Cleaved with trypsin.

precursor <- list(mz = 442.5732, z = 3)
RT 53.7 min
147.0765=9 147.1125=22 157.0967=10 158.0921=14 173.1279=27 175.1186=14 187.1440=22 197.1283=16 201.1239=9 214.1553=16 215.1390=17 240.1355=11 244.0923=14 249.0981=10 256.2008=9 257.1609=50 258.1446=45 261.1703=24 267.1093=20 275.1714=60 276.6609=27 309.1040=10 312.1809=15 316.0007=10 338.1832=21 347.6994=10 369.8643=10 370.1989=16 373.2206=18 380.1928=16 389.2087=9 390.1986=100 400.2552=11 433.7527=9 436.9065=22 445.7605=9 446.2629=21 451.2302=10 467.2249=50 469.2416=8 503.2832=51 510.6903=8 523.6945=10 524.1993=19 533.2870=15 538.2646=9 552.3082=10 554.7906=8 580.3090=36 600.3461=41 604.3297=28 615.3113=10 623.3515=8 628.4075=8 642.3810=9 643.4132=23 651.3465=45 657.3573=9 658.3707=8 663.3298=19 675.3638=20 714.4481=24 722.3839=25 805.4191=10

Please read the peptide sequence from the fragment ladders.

The precursor appears at m/z 442.5732 with charge 3+; its neutral mass is 1324.698 Da.

For the y series, read from the C-terminus and start from water plus a proton (19.018):
y1 147.1125: +128.0947 = K
y2 275.1714: +128.0589 = Q
y3 390.1986: +115.0272 = D
y4 503.2832: +113.0846 = L/I
y5 604.3297: +101.0465 = T
y6 675.3638: +71.0341 = A
Step from the final y ion to the whole peptide (MH+): 650.34 = residues not identified by this step

b series from the N-terminal end, starting value H+ (1.007):
b2 201.1239: +200.1166 = a gap that could be L/I + S, or T + V
b3 338.1832: +137.0593 = H
b4 467.2249: +129.0417 = E
b5 580.3090: +113.0841 = L/I
b6 651.3465: +71.0375 = A
b7 722.3839: +71.0374 = A

Result: (200.1166 Da)HELAATLDQK, incomplete where a mass is shown. L stands for leucine or isoleucine, which have the same mass.

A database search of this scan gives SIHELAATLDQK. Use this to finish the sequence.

SI accounts for the 200.1166 gap (calc. 200.116).
The whole peptide comes to 1324.699 Da, against 1324.698 measured.

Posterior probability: 0.99
Annotated peaks:
147.1125,y1
173.1279,a2
187.1440,int TL-28
197.1283,int TL-18
201.1239,b2
215.1390,int TL
244.0923,int DQ
249.0981,int HE-18
257.1609,y2-18
258.1446,y2-17
267.1093,int HE
275.1714,y2
338.1832,b3
380.1928,int IHE
390.1986,y3
451.2302,int HELA
467.2249,b4
503.2832,y4
554.7906,y10-17^2+
580.3090,b5
604.3297,y5
623.3515,a6
651.3465,b6
657.3573,y6-18
675.3638,y6
722.3839,b7
805.4191,b8-18